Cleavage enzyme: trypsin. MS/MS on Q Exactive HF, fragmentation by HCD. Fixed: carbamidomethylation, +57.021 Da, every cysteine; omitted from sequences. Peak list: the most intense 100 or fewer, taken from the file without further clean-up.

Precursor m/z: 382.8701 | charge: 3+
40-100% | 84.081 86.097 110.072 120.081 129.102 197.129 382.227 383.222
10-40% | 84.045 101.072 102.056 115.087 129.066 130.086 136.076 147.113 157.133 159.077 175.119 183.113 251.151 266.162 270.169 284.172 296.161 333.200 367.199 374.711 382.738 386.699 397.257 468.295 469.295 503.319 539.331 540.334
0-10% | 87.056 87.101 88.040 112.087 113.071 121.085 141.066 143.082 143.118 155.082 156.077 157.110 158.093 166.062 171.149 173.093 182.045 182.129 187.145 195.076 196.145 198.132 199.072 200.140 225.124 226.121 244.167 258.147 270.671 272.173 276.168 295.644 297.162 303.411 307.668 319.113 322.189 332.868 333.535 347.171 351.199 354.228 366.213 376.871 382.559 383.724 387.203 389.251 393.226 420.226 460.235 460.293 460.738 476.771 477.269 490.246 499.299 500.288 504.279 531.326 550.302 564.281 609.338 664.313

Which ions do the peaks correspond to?
147.113 is y1; 477.269 is y4; 307.668 is y5^2+; 386.699 is y7^2+; 460.235 is y8^2+; 129.102 is y1-18; 130.086 is y1-17; 258.147 is y2-17; 101.072 is a1; 200.140 is a2; 84.045 is Imm-Q-17; 84.081 is Imm-K-17; 110.072 is Imm-H; 120.081 is Imm-F; 121.085 is Imm-F isotope; 387.203 is y7^2+ isotope; 460.738 is y8^2+ isotope

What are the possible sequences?
#1 QVFGTHTTQK (prob. 99%)

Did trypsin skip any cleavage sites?
No missed cleavages.